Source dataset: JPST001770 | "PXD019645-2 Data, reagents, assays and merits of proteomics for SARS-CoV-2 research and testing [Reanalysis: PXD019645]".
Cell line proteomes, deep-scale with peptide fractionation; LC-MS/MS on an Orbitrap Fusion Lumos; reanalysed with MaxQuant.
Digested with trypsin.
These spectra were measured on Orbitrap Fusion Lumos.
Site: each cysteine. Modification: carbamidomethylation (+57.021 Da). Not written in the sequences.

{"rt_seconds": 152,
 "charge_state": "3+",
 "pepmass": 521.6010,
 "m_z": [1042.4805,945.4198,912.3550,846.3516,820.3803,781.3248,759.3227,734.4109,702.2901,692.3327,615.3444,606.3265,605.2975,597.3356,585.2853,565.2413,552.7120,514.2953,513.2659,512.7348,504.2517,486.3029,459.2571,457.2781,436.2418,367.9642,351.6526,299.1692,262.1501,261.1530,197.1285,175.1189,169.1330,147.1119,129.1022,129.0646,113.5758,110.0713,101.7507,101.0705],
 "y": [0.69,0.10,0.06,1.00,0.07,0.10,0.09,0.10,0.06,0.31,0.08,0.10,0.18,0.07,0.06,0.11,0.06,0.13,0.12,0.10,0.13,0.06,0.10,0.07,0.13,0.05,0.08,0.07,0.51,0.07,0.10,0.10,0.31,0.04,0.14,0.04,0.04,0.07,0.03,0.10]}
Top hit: KGSQITQQSTNQSR
P(correct): 0.99
PTMs: none; Elemental formula: C61H107N23O25; Theoretical neutral mass: 1561.7808 Da; Precursor mass error: +0.2 ppm; Bonds covered: 8 of 13; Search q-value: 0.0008; Measured neutral mass: 1561.781 Da
Fragment annotation:
immonium Q	101.0705
y1	175.1189
y2	262.1501
b6-H2O++	299.1692
b8++	436.2418
a5	486.3029
y4	504.2517
b5	514.2953
b6-H2O	597.3356
y5	605.2975
b6	615.3444
y6	692.3327
y7	820.3803